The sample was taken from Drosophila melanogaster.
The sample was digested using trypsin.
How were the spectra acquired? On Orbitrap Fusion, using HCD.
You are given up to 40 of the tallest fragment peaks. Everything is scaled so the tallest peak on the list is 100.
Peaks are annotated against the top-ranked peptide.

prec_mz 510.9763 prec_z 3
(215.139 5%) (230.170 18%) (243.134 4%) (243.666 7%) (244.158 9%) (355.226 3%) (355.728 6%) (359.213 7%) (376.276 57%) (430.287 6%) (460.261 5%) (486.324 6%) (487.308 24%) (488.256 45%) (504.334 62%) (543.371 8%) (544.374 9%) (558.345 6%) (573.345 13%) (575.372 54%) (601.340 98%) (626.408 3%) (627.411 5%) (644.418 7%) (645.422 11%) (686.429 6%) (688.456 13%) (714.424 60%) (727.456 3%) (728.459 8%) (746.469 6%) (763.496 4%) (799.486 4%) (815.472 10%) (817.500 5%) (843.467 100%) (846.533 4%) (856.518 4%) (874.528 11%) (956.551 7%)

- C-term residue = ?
  K (lysine).

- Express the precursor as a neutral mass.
  1529.907 Da; that is (m/z − 1.00728) times 3.

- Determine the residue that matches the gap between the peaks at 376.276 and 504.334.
  The gap is 128.058, which matches glutamine (Q), residue mass 128.059.

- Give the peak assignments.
  y1 = 376.276, y2 = 504.334, y3 = 575.372, y4 = 688.456, y5 = 817.500, b1 = 359.213, b2 = 488.256, b3 = 601.340, b4 = 714.424, b5 = 843.467, b6 = 956.551, y2-H2O = 486.324, y2-NH3 = 487.308, y2-NH3^2 = 244.158, y3-NH3 = 558.345, y5-H2O = 799.486, a2 = 460.261, a3 = 573.345, a4 = 686.429, a5 = 815.472, int(EL-CO) = 215.139, int(EL) = 243.134, tag ion = 230.170

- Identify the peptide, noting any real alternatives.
  (+229.16)-EELIELAQK(+229.16)
Conf.: 0.99
Other candidates: n/a

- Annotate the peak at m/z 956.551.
  m/z: 956.551 | Ion: b6 | Description: the first 6 residues (EELIEL), charge 1+

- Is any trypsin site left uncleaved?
  Zero.